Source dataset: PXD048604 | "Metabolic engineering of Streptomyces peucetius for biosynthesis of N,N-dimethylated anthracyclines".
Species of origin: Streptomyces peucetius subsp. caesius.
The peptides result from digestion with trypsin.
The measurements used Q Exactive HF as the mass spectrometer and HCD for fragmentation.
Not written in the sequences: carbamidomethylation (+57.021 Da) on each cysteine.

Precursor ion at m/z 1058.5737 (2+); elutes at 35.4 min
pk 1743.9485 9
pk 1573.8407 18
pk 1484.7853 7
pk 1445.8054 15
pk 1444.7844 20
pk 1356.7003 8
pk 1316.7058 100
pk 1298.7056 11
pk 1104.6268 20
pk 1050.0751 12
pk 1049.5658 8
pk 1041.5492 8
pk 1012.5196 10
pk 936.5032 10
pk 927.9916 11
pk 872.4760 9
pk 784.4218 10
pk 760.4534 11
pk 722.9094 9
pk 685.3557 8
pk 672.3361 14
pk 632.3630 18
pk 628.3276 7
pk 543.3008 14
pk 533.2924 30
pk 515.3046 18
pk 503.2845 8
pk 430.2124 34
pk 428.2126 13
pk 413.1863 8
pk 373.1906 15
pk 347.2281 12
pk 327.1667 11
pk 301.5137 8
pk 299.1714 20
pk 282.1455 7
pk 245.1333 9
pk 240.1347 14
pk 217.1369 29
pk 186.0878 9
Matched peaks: QG internal at 186.0878 | a2 at 217.1369 | b2 at 245.1333 | IQG internal at 299.1714 | y3 at 347.2281 | b3 at 373.1906 | b4-NH3 at 413.1863 | QGLE internal at 428.2126 | b4 at 430.2124 | a5 at 515.3046 | y5 at 533.2924 | b5 at 543.3008 | y6 at 632.3630 | b6 at 672.3361 | y14 2+ at 722.9094 | y7 at 760.4534 | y17 2+ at 872.4760 | y18-NH3 2+ at 927.9916 | y18 2+ at 936.5032 | b9 at 1012.5196 | parent-H2O 2+ at 1049.5658 | parent-NH3 2+ at 1050.0751 | y11 at 1104.6268 | y13-H2O at 1298.7056 | y13 at 1316.7058 | b13 at 1356.7003 | y14 at 1444.7844 | b14 at 1484.7853 | y15 at 1573.8407 | y17 at 1743.9485
ID: MIQGLEKPDSGSIKVGETVK
Confidence: 99%
Formula: C91H158N24O31S
Monoisotopic mass: 2115.1246 Da
Precursor mass error: +3.9 ppm
Explained intensity: 84%
Cleavages seen: 11 of 19
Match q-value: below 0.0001